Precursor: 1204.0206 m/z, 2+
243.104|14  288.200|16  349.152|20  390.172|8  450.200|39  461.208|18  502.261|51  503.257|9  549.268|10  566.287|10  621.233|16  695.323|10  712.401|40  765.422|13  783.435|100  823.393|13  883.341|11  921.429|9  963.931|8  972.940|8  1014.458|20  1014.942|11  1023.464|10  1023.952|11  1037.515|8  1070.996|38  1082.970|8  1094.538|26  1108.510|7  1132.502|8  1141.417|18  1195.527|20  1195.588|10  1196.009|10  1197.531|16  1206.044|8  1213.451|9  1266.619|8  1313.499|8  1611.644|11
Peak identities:
243.104	b2
288.200	y2
390.172	b3
461.208	b4
549.268	y4-17
566.287	y4
621.233	b5
695.323	y5
823.393	y6
883.341	b7
1037.515	y8
1082.970	y18^2+
1094.538	y9
1141.417	b9
1195.527	prec-17^2+
1195.588	y10
1266.619	y11
1313.499	b11
Call: (+57.02)-NAFAC(+57.02)FDEEATGTIQEDYLR, probability 75%
Measured neutral mass: 2406.027 Da

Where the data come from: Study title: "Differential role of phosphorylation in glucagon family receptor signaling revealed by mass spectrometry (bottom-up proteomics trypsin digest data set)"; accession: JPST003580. In terms of species, the sample is from Homo sapiens. Experimental condition: strain: FreeStyle 293-F; material: cells; treatment: vehicle (DMSO); time: 10 min. The proteins underwent trypsin digestion.